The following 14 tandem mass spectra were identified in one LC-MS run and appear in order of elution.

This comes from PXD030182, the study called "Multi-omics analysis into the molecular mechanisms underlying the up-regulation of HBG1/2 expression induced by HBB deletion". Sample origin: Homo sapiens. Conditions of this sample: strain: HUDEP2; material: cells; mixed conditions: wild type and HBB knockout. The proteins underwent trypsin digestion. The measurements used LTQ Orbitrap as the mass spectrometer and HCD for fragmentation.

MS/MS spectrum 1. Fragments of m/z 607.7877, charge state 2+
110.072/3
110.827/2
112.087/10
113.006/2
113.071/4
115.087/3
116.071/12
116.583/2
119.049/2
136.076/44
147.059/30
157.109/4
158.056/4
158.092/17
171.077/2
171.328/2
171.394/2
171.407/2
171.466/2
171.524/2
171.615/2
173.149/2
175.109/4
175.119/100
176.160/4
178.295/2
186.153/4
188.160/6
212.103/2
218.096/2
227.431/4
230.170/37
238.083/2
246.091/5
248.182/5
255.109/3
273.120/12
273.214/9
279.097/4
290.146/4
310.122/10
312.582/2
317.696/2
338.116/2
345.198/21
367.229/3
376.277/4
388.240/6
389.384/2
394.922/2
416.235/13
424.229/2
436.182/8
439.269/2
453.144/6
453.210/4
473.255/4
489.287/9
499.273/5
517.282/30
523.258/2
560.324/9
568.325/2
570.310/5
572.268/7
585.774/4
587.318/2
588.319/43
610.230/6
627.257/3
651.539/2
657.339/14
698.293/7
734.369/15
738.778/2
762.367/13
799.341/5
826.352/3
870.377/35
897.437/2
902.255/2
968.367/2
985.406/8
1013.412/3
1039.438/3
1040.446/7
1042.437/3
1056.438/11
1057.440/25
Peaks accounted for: y1 175.119; Imm-Y 136.076; b4 588.319; whole tag 230.170; y7 870.377; b3 517.282; b1 345.198; y1-NH3 158.092; a5 734.369; b2 416.235; b5 762.367; y2-NH3 273.120; int(C[+71.0371]Y-CO) 310.122; Imm-R-NH3 112.087; a3 489.287; a4 560.324; y3-NH3 436.182; y5 698.293; y4-NH3 610.230; int(C[+71.0371]YD) 453.144; a2 388.240; y6 799.341; b3-H2O 499.273; b4-H2O 570.310; int(AC[+71.0371]) 246.091; int(YD) 279.097; y3 453.210; y1-H2O 157.109; y2 290.146; y4 627.257; int(AC[+71.0371]-CO) 218.096; int(C[+71.0371]Y) 338.116
Peptide: [+229.1629]-DATAC[+71.0371]YDR - probable

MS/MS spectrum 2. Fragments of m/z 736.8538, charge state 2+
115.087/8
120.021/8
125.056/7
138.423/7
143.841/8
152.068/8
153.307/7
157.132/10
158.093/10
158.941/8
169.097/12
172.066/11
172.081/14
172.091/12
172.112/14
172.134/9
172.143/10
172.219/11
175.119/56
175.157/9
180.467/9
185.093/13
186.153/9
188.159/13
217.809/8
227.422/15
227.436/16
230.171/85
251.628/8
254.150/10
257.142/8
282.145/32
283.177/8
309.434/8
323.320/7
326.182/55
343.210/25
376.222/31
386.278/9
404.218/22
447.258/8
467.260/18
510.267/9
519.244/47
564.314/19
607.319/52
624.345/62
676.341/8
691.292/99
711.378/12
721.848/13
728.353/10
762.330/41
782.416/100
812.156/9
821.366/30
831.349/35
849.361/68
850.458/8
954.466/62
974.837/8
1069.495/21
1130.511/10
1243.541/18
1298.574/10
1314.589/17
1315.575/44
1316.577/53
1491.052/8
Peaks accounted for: y8 782.416; b4 691.292; whole tag 230.171; b6 849.361; y6 624.345; y10 954.466; y1 175.119; y3-NH3 326.182; y6-NH3 607.319; b2 519.244; b5 762.330; b6-H2O 831.349; int(SPP) 282.145; a1 376.222; a6 821.366; y3 343.210; b1 404.218; y11 1069.495; int(SP) 185.093; y7 711.378; int(PA) 169.097; y1-NH3 158.093; b9 1130.511; y5-NH3 510.267
Peptide: [+229.1629]-C[+71.0371]DGDASPPSPAR - probable

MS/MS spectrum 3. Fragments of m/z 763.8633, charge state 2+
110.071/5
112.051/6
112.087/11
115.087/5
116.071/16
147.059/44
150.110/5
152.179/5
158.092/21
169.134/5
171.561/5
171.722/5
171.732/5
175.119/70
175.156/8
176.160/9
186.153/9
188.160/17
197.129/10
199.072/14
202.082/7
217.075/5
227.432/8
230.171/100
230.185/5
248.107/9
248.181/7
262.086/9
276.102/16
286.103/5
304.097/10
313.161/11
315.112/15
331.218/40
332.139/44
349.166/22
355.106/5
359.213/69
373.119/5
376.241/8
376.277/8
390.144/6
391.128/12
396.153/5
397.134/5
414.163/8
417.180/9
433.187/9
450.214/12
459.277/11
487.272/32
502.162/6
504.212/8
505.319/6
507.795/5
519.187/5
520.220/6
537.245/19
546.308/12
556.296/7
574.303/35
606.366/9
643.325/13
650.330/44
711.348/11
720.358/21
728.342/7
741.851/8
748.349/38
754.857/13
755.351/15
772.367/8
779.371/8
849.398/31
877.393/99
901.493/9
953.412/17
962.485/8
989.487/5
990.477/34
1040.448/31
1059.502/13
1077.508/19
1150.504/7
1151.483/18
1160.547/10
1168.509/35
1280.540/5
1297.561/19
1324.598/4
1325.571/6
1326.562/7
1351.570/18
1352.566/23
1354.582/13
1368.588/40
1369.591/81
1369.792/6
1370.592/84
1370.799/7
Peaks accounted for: whole tag 230.171; b5 877.393; y1 175.119; b1 359.213; y5 650.330; y2-NH3 332.139; a1 331.218; b4 748.349; b3 574.303; y9 1168.509; b6 990.477; b2 487.272; y8 1040.448; a5 849.398; y2 349.166; y1-NH3 158.092; a4 720.358; b7 1077.508; y4 537.245; y9-NH3 1151.483; y7 953.412; int(TC[+71.0371]) 276.102; precursor-NH3^2 755.351; b7-H2O 1059.502; precursor-H2O^2 754.857; a3 546.308; y3 450.214; int(SC[+71.0371]E) 391.128; Imm-R-NH3 112.087; a2 459.277; b8-H2O 1160.547; int(C[+71.0371]E) 304.097; int(TC[+71.0371]-CO) 248.107; y3-NH3 433.187; int(C[+71.0371]EL) 417.180; int(SC[+71.0371]) 262.086; y6 779.371; int(SC[+71.0371]EL) 504.212; a6 962.485; y9-H2O 1150.504; b3-H2O 556.296; y4-NH3 520.220; int(QSC[+71.0371]) 390.144; int(QSC[+71.0371]E) 519.187; int(SC[+71.0371]E-H2O) 373.119
Peptide: [+229.1629]-EQSC[+71.0371]ELSTC[+71.0371]R - probable

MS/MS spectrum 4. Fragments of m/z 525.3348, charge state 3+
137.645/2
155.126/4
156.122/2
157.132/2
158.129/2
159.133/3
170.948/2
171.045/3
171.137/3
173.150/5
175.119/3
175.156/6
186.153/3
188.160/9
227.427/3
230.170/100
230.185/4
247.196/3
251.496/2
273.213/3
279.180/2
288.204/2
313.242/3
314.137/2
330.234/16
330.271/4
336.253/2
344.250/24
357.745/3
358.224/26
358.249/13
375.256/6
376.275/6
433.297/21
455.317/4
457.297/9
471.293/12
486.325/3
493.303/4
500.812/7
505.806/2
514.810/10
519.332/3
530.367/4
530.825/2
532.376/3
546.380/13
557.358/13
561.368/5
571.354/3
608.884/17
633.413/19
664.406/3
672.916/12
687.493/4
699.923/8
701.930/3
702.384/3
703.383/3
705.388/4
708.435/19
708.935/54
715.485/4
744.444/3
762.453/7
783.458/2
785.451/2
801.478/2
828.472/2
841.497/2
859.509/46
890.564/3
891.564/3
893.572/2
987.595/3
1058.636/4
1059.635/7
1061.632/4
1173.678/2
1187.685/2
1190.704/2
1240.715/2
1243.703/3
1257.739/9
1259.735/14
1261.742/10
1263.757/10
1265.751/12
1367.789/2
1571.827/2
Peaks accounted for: whole tag 230.170; y6 859.509; b1 358.224; y2 433.297; y4 633.413; y7^2 608.884; a1 330.234; b2^2 358.249; y3 546.380; b4^2 471.293; b5^2 514.810; y5 762.453; y1 376.275; b2 715.485; a2 687.493; precursor-H2O^3 519.332; b6^2 571.354; y5-H2O 744.444; y6-H2O 841.497; b5-H2O^2 505.806
Peptide: [+229.1629]-QK[+229.1629]PESLGK[+229.1629] - secure

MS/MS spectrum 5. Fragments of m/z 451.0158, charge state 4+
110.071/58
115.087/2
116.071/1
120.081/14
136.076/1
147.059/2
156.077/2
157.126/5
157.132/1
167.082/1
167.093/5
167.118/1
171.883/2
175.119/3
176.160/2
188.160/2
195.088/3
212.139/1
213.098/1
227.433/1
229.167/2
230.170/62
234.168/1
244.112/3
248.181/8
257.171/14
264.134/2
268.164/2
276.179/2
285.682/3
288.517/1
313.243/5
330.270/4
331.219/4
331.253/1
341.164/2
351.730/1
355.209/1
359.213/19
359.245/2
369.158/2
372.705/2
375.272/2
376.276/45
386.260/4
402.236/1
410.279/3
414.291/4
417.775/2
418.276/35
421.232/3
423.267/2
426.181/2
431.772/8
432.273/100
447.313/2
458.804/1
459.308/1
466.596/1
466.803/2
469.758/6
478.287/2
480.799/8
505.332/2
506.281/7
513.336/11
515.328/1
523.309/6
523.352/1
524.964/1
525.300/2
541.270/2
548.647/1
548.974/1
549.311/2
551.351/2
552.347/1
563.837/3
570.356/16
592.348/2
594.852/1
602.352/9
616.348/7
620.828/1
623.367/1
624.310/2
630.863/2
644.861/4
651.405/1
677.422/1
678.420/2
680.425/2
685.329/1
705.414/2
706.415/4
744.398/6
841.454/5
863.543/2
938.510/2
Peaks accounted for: b3^2 432.273; whole tag 230.170; Imm-H 110.071; y1 376.276; b1 359.213; y3 570.356; Imm-F 120.081; y2^2 257.171; y2 513.336; b4^2 480.799; b2 506.281; b6^2 616.348; y4 744.398; y6^2 469.758; y5 841.454; int(GH-CO) 167.093; b7^2 644.861; a1 331.219; y3^2 285.682; int(GH) 195.088; y5^2 421.232; b3 863.543; y4^2 372.705; y6 938.510; int(FK[+229.1629]) 505.332; a2 478.287; b3-H2O^2 423.267; y1-NH3 359.245; int(PPC[+71.0371]G) 426.181; int(PPC[+71.0371]) 369.158; y3-H2O 552.347
Peptide: [+229.1629]-EFK[+229.1629]PPC[+71.0371]GHK[+229.1629] - probable

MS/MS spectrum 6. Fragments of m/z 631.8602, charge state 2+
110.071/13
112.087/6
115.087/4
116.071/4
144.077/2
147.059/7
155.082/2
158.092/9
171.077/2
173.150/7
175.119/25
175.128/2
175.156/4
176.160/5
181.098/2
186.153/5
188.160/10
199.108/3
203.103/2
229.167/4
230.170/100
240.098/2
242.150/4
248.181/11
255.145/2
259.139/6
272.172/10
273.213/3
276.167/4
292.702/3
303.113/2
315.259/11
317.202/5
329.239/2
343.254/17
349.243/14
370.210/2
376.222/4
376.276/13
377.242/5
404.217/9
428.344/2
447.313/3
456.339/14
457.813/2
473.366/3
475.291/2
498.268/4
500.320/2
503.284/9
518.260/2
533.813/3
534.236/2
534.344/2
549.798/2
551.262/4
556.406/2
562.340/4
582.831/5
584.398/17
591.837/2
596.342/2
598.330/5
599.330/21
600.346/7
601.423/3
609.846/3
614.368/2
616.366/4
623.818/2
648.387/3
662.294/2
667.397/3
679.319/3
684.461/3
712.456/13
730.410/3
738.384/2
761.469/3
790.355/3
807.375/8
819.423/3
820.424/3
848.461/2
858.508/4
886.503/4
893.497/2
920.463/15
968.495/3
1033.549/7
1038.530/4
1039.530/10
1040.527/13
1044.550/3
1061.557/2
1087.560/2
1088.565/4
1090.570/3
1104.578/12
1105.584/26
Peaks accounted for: whole tag 230.170; y1 175.119; b1 343.254; b3 584.398; y7 920.463; b2 456.339; b4 712.456; a1 315.259; y1-NH3 158.092; y6 807.375; y2-NH3 259.139; Imm-R-NH3 112.087; b5 886.503; y2 276.167; a5 858.508; y4 551.262; a4 684.461; y5 679.319; y6-NH3 790.355; a3 556.406; int(LQQ) 370.210; y4-NH3 534.236; y5-NH3 662.294; a2 428.344
Peptide: [+229.1629]-LLQQC[+71.0371]TTR - probable

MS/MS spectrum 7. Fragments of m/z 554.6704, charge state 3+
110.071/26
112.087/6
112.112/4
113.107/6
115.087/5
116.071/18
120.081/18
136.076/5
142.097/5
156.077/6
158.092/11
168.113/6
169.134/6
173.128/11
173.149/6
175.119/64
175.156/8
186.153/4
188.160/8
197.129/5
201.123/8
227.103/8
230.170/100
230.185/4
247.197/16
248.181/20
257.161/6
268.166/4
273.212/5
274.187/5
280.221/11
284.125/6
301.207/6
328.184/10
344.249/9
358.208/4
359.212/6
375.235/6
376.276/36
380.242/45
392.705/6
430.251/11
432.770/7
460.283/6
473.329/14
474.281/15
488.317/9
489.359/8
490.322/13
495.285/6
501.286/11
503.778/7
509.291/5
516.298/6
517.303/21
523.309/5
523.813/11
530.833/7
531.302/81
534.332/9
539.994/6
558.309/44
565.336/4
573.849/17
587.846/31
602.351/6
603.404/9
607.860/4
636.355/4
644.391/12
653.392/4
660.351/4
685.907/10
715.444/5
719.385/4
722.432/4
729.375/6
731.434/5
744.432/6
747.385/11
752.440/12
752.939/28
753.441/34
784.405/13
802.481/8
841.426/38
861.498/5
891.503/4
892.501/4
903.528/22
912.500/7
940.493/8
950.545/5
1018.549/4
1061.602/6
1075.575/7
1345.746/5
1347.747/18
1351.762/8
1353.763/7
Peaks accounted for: whole tag 230.170; b6^2 531.302; y1 175.119; b3^2 380.242; b7^2 587.846; y8 903.528; b5^2 474.281; b8^2 644.391; y1-NH3 158.092; b9-H2O^2 685.907; y4 488.317; y7 802.481; y10 1075.575; Imm-R-NH3 112.087; y2-NH3 257.161; y3 375.235; y5^2 301.207; b6 1061.602; y2 274.187; y6 715.444; y3-NH3 358.208; y9 1018.549
Peptide: [+229.1629]-K[+229.1629]GDTSNIITVR - secure

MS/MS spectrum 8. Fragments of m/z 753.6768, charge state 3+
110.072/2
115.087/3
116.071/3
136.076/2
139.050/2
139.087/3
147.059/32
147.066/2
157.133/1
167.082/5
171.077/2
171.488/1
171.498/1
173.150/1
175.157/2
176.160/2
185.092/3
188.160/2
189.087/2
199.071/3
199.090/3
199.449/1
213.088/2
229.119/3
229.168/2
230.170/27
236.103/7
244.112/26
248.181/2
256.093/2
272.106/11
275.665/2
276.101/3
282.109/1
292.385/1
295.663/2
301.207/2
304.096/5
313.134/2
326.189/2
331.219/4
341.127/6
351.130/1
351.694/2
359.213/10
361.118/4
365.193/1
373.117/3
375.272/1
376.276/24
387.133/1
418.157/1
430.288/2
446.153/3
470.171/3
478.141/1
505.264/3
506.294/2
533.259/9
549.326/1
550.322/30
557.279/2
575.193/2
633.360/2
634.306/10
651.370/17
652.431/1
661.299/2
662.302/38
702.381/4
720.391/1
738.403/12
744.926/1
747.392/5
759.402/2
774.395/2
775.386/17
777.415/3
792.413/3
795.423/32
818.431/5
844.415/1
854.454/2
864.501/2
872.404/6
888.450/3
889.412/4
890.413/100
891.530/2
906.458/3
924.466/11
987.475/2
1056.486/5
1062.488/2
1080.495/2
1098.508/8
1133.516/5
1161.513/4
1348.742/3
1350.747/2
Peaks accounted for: b5 890.413; b3 662.302; y5 795.423; y2 550.322; whole tag 230.170; int(PC[+71.0371]-CO) 244.112; y1 376.276; b4 775.386; y3 651.370; y4 738.403; y6 924.466; int(PC[+71.0371]) 272.106; a3 634.306; b1 359.213; b2 533.259; y7 1098.508; b5-H2O 872.404; int(C[+71.0371]E) 304.096; a7 1133.516; a4 747.392; int(C[+71.0371]EG) 361.118; b7 1161.513; a1 331.219; a2 505.264; y6-H2O 906.458; y5-H2O 777.415; int(LD) 229.119; int(TC[+71.0371]) 276.101; int(DP-CO) 185.092; int(PC[+71.0371]C[+71.0371]) 446.153; y7-H2O 1080.495; y3-H2O 633.360; int(ST-H2O) 171.077; y3^2 326.189; int(DP) 213.088; int(PC[+71.0371]C[+71.0371]E) 575.193; y2^2 275.665; int(ST) 189.087; y4-H2O 720.391; int(DPC[+71.0371]) 387.133; int(C[+71.0371]C[+71.0371]E) 478.141
Peptide: [+229.1629]-EC[+71.0371]ELDPC[+71.0371]C[+71.0371]EGSTC[+71.0371]K[+229.1629] - probable

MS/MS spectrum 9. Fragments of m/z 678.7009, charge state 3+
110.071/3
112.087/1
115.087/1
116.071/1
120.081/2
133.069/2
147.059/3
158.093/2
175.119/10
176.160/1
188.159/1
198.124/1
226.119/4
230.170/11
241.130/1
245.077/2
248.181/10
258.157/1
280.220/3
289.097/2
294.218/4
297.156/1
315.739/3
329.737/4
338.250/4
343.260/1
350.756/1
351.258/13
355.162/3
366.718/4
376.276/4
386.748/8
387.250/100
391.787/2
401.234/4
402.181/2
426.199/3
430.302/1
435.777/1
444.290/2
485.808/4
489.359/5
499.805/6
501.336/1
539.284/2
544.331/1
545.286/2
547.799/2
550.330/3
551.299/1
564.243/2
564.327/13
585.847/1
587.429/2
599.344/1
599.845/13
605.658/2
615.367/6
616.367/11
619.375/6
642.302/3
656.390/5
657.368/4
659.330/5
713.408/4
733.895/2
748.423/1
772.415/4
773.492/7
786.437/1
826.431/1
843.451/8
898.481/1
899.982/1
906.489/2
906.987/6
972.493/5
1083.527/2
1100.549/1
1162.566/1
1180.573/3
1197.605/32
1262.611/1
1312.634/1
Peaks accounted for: b3^2 387.250; y10-CH4SO 1197.605; b6^2 564.327; b7^2 599.845; whole tag 230.170; y1 175.119; y7-CH4SO 843.451; b3 773.492; b5^2 499.805; y5-CH4SO 659.330; b8^2 656.390; y8-CH4SO 972.493; b9^2 713.408; y6-CH4SO 772.415; precursor-CH4SO^3 657.368; b1^2 294.218; int(PQ) 226.119; b2^2 329.737; int(PQE) 355.162; int(PQEA) 426.199; y1-NH3 158.093; b1 587.429; y4-CH4SO 545.286; int(INC[+71.0371]) 402.181; int(NC[+71.0371]) 289.097; int(PQEAI) 539.284; Imm-R-NH3 112.087; y9-CH4SO 1100.549; b4^2 435.777; int(PQ-CO) 198.124; y2-CH4SO 258.157; y11-CH4SO 1312.634
Peptide: [+229.1629]-K[+229.1629]ADPQEAINC[+71.0371]LM[+15.9949]R - probable

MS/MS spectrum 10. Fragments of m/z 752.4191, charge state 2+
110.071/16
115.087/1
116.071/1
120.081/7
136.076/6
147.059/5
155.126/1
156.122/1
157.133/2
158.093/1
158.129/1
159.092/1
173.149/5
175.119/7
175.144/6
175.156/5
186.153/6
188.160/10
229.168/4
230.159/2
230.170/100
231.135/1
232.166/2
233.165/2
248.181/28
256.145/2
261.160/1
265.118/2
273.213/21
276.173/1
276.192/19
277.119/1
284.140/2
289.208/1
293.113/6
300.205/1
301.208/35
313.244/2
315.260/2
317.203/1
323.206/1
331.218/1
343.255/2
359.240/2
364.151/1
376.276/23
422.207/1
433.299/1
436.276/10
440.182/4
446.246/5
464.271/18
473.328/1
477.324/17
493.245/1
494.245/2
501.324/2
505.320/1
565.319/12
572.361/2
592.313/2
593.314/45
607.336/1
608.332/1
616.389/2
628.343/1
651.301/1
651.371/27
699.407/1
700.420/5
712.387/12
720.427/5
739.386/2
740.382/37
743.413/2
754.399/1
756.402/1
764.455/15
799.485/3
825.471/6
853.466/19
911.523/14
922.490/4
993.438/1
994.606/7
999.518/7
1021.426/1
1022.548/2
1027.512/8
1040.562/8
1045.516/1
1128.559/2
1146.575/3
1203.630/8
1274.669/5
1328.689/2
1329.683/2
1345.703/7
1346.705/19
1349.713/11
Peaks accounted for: whole tag 230.170; b3 593.314; b4 740.382; b1 301.208; y3 651.371; y1 376.276; a1 273.213; b5 853.466; b2 464.271; y2 477.324; y4 764.455; y5 911.523; a4 712.387; a3 565.319; a2 436.276; y7 1203.630; b6 1027.512; y6 1040.562; Imm-F 120.081; a6 999.518; Imm-Y 136.076; a5 825.471; int(YE) 293.113; int(YEF) 440.182; b7 1128.559; precursor-H2O^2 743.413; y6-H2O 1022.548; int(YE-CO) 265.118; int(FL-CO) 233.165; int(EF) 277.119; int(FL) 261.160
Peptide: [+229.1629]-AYEFLC[+71.0371]TK[+229.1629] - probable

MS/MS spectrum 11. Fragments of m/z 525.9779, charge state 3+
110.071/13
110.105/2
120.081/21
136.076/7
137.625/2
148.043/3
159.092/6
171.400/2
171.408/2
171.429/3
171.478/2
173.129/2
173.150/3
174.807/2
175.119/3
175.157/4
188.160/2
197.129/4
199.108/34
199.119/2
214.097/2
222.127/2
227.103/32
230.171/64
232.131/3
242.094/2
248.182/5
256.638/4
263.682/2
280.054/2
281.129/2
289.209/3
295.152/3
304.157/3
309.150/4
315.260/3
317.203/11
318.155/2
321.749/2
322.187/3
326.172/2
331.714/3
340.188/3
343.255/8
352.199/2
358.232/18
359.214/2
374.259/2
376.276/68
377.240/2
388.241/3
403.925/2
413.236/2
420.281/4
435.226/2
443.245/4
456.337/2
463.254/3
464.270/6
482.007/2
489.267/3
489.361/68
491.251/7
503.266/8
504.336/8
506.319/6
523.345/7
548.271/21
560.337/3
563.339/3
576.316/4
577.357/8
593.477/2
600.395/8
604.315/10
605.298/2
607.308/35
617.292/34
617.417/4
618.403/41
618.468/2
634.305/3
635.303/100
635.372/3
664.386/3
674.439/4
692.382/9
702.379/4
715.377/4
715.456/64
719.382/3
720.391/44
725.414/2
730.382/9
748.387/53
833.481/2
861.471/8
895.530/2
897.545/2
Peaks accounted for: b4 635.303; y1 376.276; y2 489.361; y4 715.456; whole tag 230.171; b5 748.387; a5 720.391; y3 618.403; a4 607.308; b4-H2O 617.292; int(PE-CO) 199.108; int(PE) 227.103; b3 548.271; y4^2 358.232; b1 317.203; b5-H2O 730.382; b6 861.471; y3-H2O 600.395; b2 491.251; y7-NH3^2 506.319; int(LPE) 340.188; a1 289.209; a2 463.254; a6 833.481
Peptide: [+229.1629]-SC[+71.0371]GSLLPELK[+229.1629] - probable

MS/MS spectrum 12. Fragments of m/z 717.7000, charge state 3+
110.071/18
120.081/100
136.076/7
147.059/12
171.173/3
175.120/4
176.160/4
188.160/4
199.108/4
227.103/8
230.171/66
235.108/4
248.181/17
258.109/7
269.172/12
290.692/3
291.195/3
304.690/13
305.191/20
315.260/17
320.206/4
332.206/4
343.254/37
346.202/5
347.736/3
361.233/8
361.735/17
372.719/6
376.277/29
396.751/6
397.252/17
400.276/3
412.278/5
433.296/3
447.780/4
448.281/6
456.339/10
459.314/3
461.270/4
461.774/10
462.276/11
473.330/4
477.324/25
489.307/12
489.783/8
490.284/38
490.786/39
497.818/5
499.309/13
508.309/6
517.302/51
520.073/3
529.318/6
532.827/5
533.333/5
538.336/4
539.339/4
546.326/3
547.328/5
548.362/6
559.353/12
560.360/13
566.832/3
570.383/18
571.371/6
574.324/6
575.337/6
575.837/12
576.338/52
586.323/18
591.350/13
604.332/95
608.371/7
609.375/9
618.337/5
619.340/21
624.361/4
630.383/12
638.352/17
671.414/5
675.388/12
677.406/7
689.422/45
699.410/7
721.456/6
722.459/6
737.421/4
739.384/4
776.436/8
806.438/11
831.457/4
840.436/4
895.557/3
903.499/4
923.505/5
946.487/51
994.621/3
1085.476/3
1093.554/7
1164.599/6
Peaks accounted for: Imm-F 120.081; whole tag 230.171; b6 946.487; b1 343.254; y1 376.277; y2 477.324; b3 570.383; a1 315.260; y3-CH4SO 560.360; y4-CH4SO 675.388; b2 456.339; y5-CH4SO 776.436; b7 1093.554; b8 1164.599; y6-CH4SO 923.505; y5 840.436; y4 739.384; y3 624.361; b5 831.457; y2-H2O 459.314
Peptide: [+229.1629]-LLNC[+71.0371]SDFAFTDM[+15.9949]TK[+229.1629] - probable

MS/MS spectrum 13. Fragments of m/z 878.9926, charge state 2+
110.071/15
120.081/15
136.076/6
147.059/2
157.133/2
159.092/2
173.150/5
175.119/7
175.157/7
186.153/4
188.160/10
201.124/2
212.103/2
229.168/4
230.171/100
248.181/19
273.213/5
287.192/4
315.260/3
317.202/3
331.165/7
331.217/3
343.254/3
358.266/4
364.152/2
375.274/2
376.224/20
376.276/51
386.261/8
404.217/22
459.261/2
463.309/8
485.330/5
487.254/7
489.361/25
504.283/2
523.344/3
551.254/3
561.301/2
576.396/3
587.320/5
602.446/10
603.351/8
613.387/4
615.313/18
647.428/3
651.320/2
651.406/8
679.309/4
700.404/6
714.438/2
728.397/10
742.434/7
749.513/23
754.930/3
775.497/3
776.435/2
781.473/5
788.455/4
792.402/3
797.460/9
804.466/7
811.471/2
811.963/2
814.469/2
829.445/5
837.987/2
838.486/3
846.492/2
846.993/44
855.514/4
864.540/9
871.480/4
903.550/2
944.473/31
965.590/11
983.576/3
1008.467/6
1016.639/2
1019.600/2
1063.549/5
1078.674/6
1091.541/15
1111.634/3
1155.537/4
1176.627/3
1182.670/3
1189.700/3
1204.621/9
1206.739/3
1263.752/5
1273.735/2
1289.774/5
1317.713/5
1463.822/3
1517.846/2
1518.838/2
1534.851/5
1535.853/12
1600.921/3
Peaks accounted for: whole tag 230.171; y1 376.276; precursor-CH4SO^2 846.993; b6-CH4SO 944.473; y2 489.361; y4 749.513; b1 404.217; a1 376.224; b3-CH4SO 615.313; Imm-F 120.081; b7-CH4SO 1091.541; y6 965.590; b4-CH4SO 728.397; y3 602.446; b8-CH4SO 1204.621; y5 864.540; b2-CH4SO 487.254; b6 1008.467; y7 1078.674; b5-CH4SO 829.445; b9-CH4SO 1317.713; y9-CH4SO 1289.774; y1-H2O 358.266; b3 679.309; b7 1155.537; b2 551.254; y8 1206.739; y8-NH3 1189.700; b4 792.402; int(TDF) 364.152; a3 651.320
Peptide: [+229.1629]-C[+71.0371]M[+15.9949]QLTDFILK[+229.1629] - probable
Probably co-isolated: [+229.1629]-GVVQELQQAISK[+229.1629] (2+), giving b2 386.261; y2 463.309; b3 485.330; y3 576.396; b4 613.387; y4 647.428; b5 742.434; b6 855.514; y6 903.550; b7 983.576; y7 1016.639; b8 1111.634; b9 1182.670; y9 1273.735

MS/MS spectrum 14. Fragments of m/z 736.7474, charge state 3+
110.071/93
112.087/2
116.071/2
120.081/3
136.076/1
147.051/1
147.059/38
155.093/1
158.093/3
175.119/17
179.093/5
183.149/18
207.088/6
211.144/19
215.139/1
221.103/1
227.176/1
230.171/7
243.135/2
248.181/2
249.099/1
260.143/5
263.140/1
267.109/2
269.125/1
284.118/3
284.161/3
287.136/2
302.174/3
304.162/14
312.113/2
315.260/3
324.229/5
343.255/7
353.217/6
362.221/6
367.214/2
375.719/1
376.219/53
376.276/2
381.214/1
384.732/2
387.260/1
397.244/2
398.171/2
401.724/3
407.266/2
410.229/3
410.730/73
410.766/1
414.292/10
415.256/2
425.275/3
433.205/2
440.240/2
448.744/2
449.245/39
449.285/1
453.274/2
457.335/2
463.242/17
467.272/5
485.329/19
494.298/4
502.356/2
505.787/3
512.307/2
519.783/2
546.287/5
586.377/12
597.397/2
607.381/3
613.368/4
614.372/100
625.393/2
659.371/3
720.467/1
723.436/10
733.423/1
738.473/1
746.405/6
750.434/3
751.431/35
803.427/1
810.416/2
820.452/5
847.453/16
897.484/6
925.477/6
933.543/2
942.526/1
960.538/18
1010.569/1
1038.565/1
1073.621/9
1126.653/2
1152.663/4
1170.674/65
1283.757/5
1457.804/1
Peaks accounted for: b4 614.372; Imm-H 110.071; y10 1170.674; b5^2 376.219; b5 751.431; b3 485.329; int(IP) 211.144; int(IP-CO) 183.149; y8 960.538; y1 175.119; b6^2 463.242; y7 847.453; y2 304.162; a4 586.377; b2 414.292; a5 723.436; y9 1073.621; whole tag 230.171; b1 343.255; y6 746.405; b6 925.477; a6 897.484; y11 1283.757; int(IPL) 324.229; y4 546.287; y10-H2O 1152.663; a1 315.260; int(LTS-H2O) 284.161; int(PLLT) 425.275; y5 659.371; int(HC[+71.0371]-CO) 284.118; y1-NH3 158.093; int(LTS) 302.174; b5-H2O^2 367.214; a3 457.335; y3 433.205; int(EH) 267.109; int(PLLTSL) 625.393; int(LLTS) 415.256; Imm-R-NH3 112.087; int(PLLTS) 512.307; int(LE) 243.135; b7^2 519.783; y2-NH3 287.136; int(HC[+71.0371]) 312.113; int(EH-H2O) 249.099; b7 1038.565; y8-H2O 942.526; int(LL) 227.176; y12 1457.804; b5-H2O 733.423; a7 1010.569; int(LT) 215.139
Peptide: [+229.1629]-IAAEHC[+71.0371]IPLLTSLLEER - probable